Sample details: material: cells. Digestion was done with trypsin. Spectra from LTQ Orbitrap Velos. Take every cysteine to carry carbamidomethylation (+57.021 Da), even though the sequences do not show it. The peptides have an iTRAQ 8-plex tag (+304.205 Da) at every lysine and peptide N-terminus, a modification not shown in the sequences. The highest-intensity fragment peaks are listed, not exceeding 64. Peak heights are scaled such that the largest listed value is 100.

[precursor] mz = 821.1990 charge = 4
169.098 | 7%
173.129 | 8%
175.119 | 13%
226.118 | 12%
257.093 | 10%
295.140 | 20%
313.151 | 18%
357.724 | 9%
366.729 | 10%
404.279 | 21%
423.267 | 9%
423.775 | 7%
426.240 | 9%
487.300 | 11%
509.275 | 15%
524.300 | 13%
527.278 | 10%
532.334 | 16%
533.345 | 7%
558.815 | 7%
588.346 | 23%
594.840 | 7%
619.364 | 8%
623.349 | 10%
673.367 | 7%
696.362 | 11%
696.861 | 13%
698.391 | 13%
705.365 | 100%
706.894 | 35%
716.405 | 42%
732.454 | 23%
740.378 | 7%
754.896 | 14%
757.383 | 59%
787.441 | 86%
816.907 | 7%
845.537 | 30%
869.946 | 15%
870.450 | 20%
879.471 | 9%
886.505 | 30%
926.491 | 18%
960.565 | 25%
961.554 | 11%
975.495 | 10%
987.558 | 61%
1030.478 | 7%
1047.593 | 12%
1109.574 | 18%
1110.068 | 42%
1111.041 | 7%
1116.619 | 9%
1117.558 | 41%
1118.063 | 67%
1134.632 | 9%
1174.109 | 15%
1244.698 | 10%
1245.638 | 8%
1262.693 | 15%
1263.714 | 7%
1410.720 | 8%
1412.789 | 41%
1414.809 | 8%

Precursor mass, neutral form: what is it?
That works out to 3280.767 Da: (m/z − 1.00728) × 4.

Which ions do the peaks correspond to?
  175.119 y1 +R
  487.300 y4 +QAL
  588.346 y5 +T
  716.405 y6 +Q
  787.441 y7 +A
  886.505 y8 +V
  987.558 y9 +T
  1244.698 y12 +GSI
  1412.789 y14 +PA
  706.894 y14(2+)
  404.279 b1 +V
  532.334 b2 +Q
  619.364 b3 +S
  732.454 b4 +L
  845.537 b5 +L
  960.565 b6 +D
  1047.593 b7 +S
  1134.632 b8 +S
  1262.693 b9 +Q
  698.391 y6-18
  1109.574 y21-17(2+)
  1116.619 b8-18
  169.098 int(PA)
  226.118 int(PAG)
  313.151 int(PAGS)
  527.278 int(PAGSIT)
  1110.068 y21-17(2+) 13C

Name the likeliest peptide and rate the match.
VQSLLDSSQM[Oxidation]VFTIPAGSITVAQTQALR (very strong, 99%)

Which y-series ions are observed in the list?
y1, y4, y5, y6, y7, y8, y9, y12 and y14.

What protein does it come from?
50S ribosomal protein L10 (PTTT1_LOCUS21733, A0A8J9X294), residues 21 to 48.

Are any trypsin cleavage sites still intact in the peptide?
None present.

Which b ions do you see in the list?
b1, b2, b3, b4, b5, b6, b7, b8 and b9.